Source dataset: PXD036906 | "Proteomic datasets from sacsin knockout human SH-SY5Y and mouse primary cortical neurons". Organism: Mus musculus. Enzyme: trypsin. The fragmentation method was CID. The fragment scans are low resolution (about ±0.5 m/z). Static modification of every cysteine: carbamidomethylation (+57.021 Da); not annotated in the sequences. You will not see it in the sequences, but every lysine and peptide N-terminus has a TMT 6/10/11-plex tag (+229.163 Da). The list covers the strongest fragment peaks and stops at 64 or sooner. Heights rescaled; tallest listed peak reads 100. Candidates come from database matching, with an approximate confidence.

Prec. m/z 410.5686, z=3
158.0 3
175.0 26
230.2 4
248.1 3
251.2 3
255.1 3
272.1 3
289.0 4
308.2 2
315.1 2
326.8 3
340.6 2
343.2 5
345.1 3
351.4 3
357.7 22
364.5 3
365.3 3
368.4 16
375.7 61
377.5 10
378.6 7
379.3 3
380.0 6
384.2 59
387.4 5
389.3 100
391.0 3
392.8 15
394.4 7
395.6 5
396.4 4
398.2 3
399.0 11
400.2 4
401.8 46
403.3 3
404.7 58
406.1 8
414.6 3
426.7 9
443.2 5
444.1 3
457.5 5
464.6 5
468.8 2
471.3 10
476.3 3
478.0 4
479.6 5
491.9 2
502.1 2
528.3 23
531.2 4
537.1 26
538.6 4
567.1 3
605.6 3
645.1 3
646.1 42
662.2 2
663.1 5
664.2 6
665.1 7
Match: DRNNVLNR
Confidence in the match: 0.99
Could also be: none in contention
PTMs: only the fixed ones
Matched intensity: 25%
Cleavages seen: 3 of 7
Protein's organism: Mus musculus
Measured neutral mass: 1228.684 Da
Order not shown by the fragments: R2-L6
Interpreted peaks: 175.0 [y_1], 345.1 [b_1], 471.3 [b_6++], 528.3 [b_7++], 384.2 [y_3-H2O], 404.7 [p-H2O+++]